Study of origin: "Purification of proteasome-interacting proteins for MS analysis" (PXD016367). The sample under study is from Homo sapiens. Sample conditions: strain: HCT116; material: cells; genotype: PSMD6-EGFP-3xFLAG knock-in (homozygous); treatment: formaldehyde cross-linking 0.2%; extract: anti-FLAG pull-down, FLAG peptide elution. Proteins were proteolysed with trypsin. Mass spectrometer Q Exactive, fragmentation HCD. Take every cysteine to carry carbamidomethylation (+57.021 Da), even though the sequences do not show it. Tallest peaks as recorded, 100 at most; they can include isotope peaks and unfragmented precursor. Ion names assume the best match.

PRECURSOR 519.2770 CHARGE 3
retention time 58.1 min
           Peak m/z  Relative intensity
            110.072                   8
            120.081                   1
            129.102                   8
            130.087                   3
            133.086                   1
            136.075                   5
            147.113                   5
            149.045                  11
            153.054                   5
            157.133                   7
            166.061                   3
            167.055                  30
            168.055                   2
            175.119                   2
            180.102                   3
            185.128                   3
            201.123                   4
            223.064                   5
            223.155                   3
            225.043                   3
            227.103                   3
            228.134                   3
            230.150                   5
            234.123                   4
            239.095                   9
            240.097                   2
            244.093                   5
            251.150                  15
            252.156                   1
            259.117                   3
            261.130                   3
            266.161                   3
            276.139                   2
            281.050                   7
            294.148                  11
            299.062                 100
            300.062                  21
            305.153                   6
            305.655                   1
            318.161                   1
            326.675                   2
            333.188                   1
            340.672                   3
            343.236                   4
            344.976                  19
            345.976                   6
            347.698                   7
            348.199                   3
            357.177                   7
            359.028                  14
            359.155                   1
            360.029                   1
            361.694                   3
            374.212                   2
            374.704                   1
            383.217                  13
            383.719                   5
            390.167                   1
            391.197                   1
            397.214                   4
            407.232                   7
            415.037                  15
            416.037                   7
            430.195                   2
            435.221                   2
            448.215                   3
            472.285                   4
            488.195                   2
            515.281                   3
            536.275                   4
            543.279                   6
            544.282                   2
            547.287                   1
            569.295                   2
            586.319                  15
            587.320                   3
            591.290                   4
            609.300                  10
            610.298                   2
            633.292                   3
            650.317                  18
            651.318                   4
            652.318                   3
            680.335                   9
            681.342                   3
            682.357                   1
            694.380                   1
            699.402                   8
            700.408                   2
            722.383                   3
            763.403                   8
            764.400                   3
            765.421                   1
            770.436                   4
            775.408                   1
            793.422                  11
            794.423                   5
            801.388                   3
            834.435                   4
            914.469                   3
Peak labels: 147.113 = y1 +K; 294.148 = y2 +M[Oxidation]; 407.232 = y3 +L; 536.275 = y4 +E; 650.317 = y5 +N; 763.403 = y6 +I; 834.435 = y7 +A; 251.150 = b2 +LH; 609.300 = b5 +KN[Deamidated]D; 305.153 = b5(2+); 722.383 = b6 +I; 361.694 = b6(2+); 793.422 = b7 +A; 397.214 = b7(2+); 129.102 = y1-H2O; 130.087 = y1-NH3; 230.150 = y2-CH4SO; 276.139 = y2-H2O; 343.236 = y3-CH4SO; 586.319 = y5-CH4SO; 633.292 = y5-NH3; 699.402 = y6-CH4SO; 770.436 = y7-CH4SO; 591.290 = b5-H2O; 775.408 = b7-H2O; 223.155 = a2; 765.421 = a7; 357.177 = int INE; 359.155 = int KN[Deamidated]D; 390.167 = int ELM[Oxidation]; 110.072 = H immonium; 252.156 = b2 M+1; 305.655 = b5(2+) M+1; 587.320 = y5-CH4SO M+1; 610.298 = b5 M+1; 651.318 = y5 M+1; 652.318 = y5 M+2; 700.408 = y6-CH4SO M+1; 764.400 = y6 M+1; 794.423 = b7 M+1
Best candidate: LHKN[Deamidated]DIAINELM[Oxidation]K 0.95
Elemental formula: C67H114N18O22S
Calculated mass: 1554.8076 Da
Explained intensity: 35%
Bond coverage: 9 of 12
Observed mass: 1554.809 Da
Order taken from the database: L1-H2, K3-D5